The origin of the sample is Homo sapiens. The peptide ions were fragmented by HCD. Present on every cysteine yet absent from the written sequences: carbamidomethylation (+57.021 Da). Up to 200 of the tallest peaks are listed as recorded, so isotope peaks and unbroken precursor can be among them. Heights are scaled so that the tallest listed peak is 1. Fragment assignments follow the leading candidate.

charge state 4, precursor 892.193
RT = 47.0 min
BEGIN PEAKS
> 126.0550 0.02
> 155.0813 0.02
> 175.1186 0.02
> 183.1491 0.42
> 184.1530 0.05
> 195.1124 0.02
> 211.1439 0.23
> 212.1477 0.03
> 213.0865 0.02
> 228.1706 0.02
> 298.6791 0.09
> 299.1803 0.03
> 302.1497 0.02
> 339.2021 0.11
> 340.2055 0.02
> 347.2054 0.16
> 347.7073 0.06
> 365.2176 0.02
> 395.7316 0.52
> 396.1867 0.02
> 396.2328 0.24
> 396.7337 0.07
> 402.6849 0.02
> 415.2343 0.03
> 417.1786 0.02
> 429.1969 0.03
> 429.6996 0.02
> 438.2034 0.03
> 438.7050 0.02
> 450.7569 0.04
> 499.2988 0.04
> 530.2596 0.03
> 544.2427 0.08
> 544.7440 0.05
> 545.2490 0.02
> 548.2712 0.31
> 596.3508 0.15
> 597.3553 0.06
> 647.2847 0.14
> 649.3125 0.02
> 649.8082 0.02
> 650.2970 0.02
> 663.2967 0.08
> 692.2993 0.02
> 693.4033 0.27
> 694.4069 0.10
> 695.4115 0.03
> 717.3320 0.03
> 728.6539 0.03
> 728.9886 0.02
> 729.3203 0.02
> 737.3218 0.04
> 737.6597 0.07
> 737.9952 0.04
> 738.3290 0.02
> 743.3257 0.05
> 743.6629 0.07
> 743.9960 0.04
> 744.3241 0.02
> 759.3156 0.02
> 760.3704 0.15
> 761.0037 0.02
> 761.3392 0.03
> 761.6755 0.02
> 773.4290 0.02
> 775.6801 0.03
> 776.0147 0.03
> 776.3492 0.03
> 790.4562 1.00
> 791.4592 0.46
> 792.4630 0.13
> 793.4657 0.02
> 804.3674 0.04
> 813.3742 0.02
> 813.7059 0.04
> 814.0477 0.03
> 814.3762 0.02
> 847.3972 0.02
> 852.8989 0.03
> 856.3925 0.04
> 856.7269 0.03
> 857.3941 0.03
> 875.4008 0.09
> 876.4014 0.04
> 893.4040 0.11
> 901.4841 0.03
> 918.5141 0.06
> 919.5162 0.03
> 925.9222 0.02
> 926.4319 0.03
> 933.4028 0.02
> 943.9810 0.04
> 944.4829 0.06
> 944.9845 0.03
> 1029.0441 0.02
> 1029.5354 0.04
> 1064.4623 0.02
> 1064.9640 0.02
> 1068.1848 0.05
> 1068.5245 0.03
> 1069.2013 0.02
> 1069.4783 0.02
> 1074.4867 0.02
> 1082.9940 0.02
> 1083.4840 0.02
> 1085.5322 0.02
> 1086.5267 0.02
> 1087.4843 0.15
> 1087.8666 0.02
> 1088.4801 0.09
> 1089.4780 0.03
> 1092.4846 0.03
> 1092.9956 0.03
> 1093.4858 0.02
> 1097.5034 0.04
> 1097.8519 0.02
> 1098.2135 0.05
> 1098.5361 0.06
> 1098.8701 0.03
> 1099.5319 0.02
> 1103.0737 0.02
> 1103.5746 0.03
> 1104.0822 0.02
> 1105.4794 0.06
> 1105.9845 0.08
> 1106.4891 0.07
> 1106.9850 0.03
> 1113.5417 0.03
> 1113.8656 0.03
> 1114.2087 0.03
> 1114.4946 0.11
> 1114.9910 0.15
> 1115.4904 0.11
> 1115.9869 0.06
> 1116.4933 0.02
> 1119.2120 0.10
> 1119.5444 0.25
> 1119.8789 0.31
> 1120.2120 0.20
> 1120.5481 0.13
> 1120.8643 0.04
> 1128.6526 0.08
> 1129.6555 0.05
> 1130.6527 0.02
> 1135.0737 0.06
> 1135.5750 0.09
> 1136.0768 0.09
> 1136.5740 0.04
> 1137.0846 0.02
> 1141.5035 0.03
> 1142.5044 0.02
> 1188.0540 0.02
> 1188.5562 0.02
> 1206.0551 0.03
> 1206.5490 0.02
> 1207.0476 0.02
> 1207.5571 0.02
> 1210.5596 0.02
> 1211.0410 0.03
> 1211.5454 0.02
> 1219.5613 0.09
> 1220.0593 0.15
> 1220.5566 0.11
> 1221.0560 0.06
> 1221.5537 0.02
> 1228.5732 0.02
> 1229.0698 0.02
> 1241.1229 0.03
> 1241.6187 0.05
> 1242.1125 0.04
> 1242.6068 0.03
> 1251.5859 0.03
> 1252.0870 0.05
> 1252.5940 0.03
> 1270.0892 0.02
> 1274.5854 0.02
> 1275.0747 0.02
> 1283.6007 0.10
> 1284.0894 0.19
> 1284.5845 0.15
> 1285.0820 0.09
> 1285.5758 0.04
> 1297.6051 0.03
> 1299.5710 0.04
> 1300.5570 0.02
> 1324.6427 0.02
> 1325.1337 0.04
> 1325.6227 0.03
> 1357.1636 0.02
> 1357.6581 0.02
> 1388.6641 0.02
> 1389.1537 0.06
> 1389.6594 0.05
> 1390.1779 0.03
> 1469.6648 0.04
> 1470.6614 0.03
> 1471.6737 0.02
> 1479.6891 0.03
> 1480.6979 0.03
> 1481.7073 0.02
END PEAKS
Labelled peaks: 175.1186 = y1, 499.2988 = y4, 596.3508 = y5, 298.6791 = y5++, 693.4033 = y6, 347.2054 = y6++, 790.4562 = y7, 395.7316 = y7++, 918.5141 = y8, 1128.6526 = y10, 943.9810 = y16++, 1029.0441 = y18++, 1135.0737 = y20++, 1241.1229 = y22++, 1119.2120 = y32+++, 211.1439 = b2, 365.2176 = b4, 1085.5322 = b12, 1297.6051 = b14, 649.3125 = b14++, 1219.5613 = b24++, 813.3742 = b24+++, 1388.6641 = b27++, 773.4290 = y7-NH3, 901.4841 = y8-NH3, 1103.0737 = y20-CH4SO++, 1210.5596 = b24-H2O++, 183.1491 = a2, 155.0813 = internal PG, 195.1124 = internal PP, 213.0865 = internal PD, 339.2021 = internal PLQ, 396.1867 = internal PGPGS, 759.3156 = internal PHFM[Oxidation]ET, 184.1530 = a2 M+1, 212.1477 = b2 M+1, 299.1803 = y5++ M+1, 340.2055 = internal PLQ M+1, 347.7073 = y6++ M+1, 396.2328 = y7++ M+1, 396.7337 = y7++ M+2, 597.3553 = y5 M+1, 649.8082 = b14++ M+1, 694.4069 = y6 M+1, 695.4115 = y6 M+2, 791.4592 = y7 M+1, 792.4630 = y7 M+2, 793.4657 = y7 M+3, 813.7059 = b24+++ M+1, 814.0477 = b24+++ M+2, 814.3762 = b24+++ M+3, 919.5162 = y8 M+1, 944.4829 = y16++ M+1, 944.9845 = y16++ M+2, 1086.5267 = b12 M+1, 1103.5746 = y20-CH4SO++ M+1, 1104.0822 = y20-CH4SO++ M+2, 1119.5444 = y32+++ M+1, 1119.8789 = y32+++ M+2, 1120.2120 = y32+++ M+3, 1129.6555 = y10 M+1, 1130.6527 = y10 M+2, 1135.5750 = y20++ M+1, 1136.0768 = y20++ M+2, 1136.5740 = y20++ M+3, 1220.0593 = b24++ M+1, 1220.5566 = b24++ M+2, 1221.0560 = b24++ M+3, 1241.6187 = y22++ M+1, 1242.1125 = y22++ M+2, 1242.6068 = y22++ M+3, 1389.1537 = b27++ M+1, 1389.6594 = b27++ M+2
Candidate: PLPGPGSPSHSAPDPDGLPHFM[Oxidation]ETPLQPPPPVQR, 90%
Chemical formula: C160H241N43O48S
Explained intensity: 56%
Bonds covered: 13 of 33
From protein: Golgi reassembly-stacking protein 1 (GORASP1, Q9BQQ3)
Measured neutral mass: 3564.743 Da
Order not shown by the fragments: P1-L2, P3-G4, P5-A12, P13-D14, P15-D16, G17-L18, P19-T24, P25-L26, P31-Q33